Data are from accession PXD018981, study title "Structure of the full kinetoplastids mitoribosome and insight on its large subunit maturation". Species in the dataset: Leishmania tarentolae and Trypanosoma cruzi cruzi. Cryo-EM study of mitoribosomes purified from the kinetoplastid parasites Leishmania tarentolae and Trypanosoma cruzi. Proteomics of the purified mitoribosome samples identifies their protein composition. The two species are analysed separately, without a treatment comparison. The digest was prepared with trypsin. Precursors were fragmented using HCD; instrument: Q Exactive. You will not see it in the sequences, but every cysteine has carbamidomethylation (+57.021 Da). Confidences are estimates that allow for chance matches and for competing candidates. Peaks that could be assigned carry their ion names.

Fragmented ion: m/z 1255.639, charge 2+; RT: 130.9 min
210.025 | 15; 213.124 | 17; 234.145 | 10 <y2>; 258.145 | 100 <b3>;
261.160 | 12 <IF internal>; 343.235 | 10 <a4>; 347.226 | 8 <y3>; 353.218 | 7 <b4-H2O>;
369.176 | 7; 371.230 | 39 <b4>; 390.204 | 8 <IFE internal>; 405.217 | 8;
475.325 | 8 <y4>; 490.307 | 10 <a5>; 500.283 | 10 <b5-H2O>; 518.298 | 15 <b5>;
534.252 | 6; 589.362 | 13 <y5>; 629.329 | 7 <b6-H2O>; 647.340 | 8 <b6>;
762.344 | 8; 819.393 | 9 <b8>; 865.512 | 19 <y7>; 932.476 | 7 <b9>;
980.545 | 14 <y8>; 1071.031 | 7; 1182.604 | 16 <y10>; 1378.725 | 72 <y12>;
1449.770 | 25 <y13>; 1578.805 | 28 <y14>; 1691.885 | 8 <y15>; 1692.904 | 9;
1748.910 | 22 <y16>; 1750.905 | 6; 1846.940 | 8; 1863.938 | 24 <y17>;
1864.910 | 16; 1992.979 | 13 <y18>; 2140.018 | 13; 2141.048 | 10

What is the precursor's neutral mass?
With 1.00728 as the proton mass, (m/z − 1.00728) × 2 = 2509.263 Da.

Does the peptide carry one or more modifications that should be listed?
Yes, namely deamidation on N7.

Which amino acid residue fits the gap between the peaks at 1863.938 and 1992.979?
Delta = 129.041; match: glutamate (E) (residue mass 129.043).

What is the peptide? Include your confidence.
SAVIFEN(deam)GIEAPVSDDYLNKLSK [99%]

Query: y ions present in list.
y2, y3, y4, y5, y7, y8, y10, y12, y13, y14, y15, y16, y17 and y18.

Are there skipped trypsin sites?
Total missed: 1 (after K20).

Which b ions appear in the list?
b3, b4, b5, b6, b8 and b9.

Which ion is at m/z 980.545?
What appears at m/z 980.545 is y8, namely the last 8 residues (DYLNKLSK), charge 1+.